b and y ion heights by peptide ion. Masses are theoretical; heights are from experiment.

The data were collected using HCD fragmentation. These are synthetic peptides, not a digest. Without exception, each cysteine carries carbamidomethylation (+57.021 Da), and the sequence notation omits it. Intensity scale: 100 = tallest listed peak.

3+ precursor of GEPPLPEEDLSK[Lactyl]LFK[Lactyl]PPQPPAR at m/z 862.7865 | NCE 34
{175.119, 5} (y1)
{187.071, 2} (b2)
{284.124, 4} (b3)
{333.190, 5} (y6++)
{343.209, 1} (y3)
{381.177, 1} (b4)
{381.716, 22} (y7++)
{440.262, 19} (y4)
{494.261, 5} (b5)
{665.373, 13} (y6)
{762.426, 100} (y7)
{849.399, 1} (b8)
{961.493, 1} (b16++)
{962.542, 15} (y8)
{1077.510, 2} (b10)
{1109.610, 13} (y9)
{1164.542, 2} (b11)
{1222.694, 5} (y10)
{1364.658, 4} (b12)
{1477.742, 4} (b13)
{1509.842, 2} (y12)
{1624.810, 2} (b14)

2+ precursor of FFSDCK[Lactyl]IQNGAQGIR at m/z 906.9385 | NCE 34
{175.119, 24} (y1)
{288.203, 4} (y2)
{295.144, 20} (b2)
{345.224, 21} (y3)
{382.176, 4} (b3)
{473.283, 14} (y4)
{497.203, 5} (b4)
{544.320, 7} (y5)
{601.342, 33} (y6)
{658.841, 1} (y11++)
{715.385, 51} (y7)
{843.443, 100} (y8)
{956.527, 78} (y9)
{1156.643, 31} (y10)
{1340.594, 1} (b11)

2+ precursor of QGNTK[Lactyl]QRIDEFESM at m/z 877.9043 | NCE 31
{150.058, 100} (y1)
{186.087, 28} (b2)
{237.090, 95} (y2)
{300.130, 10} (b3)
{401.178, 17} (b4)
{443.230, 2} (b7++)
{513.201, 11} (y4)
{557.286, 17} (b9++)
{601.294, 6} (b5)
{621.807, 25} (b10++)
{642.244, 2} (y5)
{677.819, 3} (y10++)
{695.341, 20} (b11++)
{729.353, 6} (b6)
{759.863, 14} (b12++)
{785.364, 7} (y12++)
{803.379, 11} (b13++)
{885.454, 20} (b7)
{998.538, 16} (b8)
{1026.456, 14} (y8)
{1113.565, 30} (b9)
{1154.515, 23} (y9)
{1242.607, 33} (b10)
{1354.631, 15} (y10)
{1389.676, 13} (b11)
{1455.678, 11} (y11)
{1518.718, 4} (b12)
{1569.721, 5} (y12)
{1605.750, 1} (b13)
{1626.743, 5} (y13)

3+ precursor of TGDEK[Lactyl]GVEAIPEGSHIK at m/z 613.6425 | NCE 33
{147.113, 7} (y1)
{159.076, 2} (b2)
{260.197, 4} (y2)
{274.103, 3} (b3)
{302.135, 1} (b5++)
{330.645, 2} (b6++)
{380.180, 2} (b7++)
{384.206, 43} (y7++)
{397.256, 4} (y3)
{403.146, 2} (b4)
{440.748, 1} (y8++)
{444.701, 3} (b8++)
{480.219, 5} (b9++)
{484.288, 1} (y4)
{541.309, 15} (y5)
{590.322, 1} (y11++)
{603.262, 6} (b5)
{660.284, 8} (b6)
{670.352, 10} (y6)
{759.352, 12} (b7)
{767.405, 100} (y7)
{880.489, 3} (y8)
{888.395, 16} (b8)
{951.526, 2} (y9)
{959.432, 16} (b9)
{1072.516, 1} (b10)
{1080.568, 2} (y10)

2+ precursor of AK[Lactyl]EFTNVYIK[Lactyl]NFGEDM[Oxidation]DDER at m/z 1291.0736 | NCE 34
{175.119, 69} (y1)
{272.160, 95} (b2)
{304.162, 100} (y2)
{401.203, 78} (b3)
{419.188, 39} (y3)
{681.251, 23} (y5)
{796.278, 16} (y6)
{862.430, 15} (b7)
{982.342, 33} (y8)
{1243.453, 21} (y10)
{1443.569, 25} (y11)